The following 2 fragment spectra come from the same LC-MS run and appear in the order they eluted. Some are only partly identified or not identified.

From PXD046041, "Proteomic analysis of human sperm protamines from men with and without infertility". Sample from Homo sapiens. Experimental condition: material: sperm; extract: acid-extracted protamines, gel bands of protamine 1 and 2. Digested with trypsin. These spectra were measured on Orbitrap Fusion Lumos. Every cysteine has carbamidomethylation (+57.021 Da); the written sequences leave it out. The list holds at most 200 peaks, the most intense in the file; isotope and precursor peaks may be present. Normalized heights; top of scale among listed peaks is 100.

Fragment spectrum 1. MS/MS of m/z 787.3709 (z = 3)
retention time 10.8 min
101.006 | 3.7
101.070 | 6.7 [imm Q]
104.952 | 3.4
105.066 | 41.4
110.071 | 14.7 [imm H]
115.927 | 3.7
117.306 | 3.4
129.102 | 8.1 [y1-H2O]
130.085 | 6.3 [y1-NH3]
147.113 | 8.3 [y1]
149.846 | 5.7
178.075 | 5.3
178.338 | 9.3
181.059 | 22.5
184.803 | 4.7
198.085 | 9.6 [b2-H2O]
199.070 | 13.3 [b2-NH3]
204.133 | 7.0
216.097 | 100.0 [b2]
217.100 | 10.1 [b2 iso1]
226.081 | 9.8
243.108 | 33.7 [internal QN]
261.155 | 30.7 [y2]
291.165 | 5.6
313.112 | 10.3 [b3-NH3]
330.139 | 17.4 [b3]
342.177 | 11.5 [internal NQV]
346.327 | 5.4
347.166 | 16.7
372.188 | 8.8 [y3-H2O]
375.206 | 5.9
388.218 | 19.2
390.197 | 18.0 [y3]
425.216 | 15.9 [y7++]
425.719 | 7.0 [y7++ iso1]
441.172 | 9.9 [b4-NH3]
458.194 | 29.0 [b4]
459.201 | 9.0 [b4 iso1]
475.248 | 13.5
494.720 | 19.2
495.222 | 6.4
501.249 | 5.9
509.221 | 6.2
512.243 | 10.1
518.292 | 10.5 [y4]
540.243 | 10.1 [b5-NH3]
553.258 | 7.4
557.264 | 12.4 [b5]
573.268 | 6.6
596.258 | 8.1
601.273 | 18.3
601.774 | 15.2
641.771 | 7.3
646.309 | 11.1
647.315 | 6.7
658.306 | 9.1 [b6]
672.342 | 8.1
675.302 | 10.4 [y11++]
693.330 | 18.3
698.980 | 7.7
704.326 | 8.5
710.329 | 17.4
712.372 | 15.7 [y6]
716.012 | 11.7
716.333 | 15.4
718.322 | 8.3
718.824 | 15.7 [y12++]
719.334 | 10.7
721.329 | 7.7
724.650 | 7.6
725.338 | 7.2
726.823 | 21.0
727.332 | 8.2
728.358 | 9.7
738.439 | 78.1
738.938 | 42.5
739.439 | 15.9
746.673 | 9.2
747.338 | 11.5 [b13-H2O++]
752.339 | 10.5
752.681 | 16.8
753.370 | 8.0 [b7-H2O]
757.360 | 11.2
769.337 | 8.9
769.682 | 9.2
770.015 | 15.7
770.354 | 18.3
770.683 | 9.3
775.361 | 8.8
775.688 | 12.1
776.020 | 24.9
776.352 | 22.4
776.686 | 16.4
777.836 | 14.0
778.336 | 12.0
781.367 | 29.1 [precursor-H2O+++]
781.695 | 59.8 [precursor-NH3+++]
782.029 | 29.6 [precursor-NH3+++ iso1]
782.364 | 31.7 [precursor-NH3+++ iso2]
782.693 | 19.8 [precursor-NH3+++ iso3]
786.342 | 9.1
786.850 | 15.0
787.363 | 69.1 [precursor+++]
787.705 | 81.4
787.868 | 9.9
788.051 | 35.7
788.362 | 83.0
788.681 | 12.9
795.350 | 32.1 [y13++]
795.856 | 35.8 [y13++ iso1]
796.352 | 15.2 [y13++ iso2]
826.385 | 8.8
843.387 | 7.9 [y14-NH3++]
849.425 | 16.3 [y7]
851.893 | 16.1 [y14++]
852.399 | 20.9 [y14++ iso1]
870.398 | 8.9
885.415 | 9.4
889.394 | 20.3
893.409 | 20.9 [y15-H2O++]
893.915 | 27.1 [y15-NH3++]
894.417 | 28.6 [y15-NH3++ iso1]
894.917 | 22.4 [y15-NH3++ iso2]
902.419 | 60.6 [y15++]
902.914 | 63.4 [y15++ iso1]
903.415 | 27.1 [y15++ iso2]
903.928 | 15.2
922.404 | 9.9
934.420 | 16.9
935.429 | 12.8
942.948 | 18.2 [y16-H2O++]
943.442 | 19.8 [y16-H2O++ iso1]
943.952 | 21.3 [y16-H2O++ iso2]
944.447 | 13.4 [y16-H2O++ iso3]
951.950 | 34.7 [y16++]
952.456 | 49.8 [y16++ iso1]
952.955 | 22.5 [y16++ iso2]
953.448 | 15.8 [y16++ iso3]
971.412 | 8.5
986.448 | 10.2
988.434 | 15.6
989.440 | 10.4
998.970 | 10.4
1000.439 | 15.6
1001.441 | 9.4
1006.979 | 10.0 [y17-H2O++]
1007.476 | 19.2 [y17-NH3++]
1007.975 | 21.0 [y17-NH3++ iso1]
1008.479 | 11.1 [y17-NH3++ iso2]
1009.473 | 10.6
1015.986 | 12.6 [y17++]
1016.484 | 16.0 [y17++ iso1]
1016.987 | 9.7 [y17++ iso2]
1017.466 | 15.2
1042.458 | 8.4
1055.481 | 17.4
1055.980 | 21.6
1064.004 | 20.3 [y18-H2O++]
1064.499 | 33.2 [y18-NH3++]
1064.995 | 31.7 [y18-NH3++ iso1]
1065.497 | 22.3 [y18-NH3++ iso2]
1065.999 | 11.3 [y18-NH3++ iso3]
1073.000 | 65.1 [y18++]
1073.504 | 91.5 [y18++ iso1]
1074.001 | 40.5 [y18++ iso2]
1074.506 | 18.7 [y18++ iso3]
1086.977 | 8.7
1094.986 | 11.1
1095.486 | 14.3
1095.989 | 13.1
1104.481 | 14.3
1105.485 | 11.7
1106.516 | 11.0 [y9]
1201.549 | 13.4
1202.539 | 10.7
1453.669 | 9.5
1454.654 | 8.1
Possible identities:
1. SQNQVTIH[Oxidation]SQDQEHGHKENK (confidence 70%)

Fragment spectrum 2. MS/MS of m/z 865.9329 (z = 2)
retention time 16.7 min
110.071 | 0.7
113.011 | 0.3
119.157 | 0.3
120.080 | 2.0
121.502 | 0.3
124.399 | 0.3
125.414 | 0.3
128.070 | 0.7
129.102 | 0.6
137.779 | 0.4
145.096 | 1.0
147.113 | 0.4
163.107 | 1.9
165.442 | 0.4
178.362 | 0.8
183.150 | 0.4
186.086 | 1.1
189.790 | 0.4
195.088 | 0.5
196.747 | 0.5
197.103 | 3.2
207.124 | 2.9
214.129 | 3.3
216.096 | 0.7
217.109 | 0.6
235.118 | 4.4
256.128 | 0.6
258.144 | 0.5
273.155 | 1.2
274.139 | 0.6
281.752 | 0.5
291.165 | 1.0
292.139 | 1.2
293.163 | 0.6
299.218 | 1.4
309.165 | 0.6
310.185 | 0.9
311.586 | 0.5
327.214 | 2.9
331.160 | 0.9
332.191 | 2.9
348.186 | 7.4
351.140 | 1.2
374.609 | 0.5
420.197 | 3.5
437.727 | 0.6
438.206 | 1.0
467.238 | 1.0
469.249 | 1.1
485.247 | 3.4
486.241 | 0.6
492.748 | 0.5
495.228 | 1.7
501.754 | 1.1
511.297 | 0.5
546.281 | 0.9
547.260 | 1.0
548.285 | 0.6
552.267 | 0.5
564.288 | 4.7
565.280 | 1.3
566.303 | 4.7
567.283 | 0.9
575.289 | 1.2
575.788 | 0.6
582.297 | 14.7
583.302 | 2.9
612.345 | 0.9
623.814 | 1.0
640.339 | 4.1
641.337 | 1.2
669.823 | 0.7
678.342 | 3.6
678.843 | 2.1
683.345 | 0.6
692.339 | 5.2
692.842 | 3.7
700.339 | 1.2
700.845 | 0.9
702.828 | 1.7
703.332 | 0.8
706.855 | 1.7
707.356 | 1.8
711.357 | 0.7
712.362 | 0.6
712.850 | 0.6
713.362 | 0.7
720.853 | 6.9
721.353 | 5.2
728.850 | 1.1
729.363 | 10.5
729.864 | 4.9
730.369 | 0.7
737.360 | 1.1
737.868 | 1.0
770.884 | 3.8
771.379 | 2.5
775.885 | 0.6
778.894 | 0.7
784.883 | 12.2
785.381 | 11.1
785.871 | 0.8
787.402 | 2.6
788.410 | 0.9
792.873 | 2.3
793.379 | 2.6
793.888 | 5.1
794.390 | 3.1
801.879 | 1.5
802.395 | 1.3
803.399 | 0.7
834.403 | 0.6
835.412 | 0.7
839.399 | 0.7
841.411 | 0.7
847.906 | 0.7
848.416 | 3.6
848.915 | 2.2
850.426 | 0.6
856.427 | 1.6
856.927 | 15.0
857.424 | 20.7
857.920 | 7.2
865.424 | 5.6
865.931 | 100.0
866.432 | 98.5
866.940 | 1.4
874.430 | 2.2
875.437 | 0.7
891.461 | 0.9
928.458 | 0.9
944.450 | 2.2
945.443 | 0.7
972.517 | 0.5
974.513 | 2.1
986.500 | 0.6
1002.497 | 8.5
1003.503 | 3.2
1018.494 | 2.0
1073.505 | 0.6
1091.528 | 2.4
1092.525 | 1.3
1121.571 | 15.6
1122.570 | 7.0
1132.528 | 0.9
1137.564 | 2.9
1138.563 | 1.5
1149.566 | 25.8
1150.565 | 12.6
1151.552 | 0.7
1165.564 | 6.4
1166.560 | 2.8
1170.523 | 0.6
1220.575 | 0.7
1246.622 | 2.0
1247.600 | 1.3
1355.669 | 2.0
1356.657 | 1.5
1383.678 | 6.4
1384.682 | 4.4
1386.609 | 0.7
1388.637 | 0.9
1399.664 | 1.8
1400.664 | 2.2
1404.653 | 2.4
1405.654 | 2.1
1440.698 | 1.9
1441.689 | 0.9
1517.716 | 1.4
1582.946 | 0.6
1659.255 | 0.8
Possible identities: no reliable match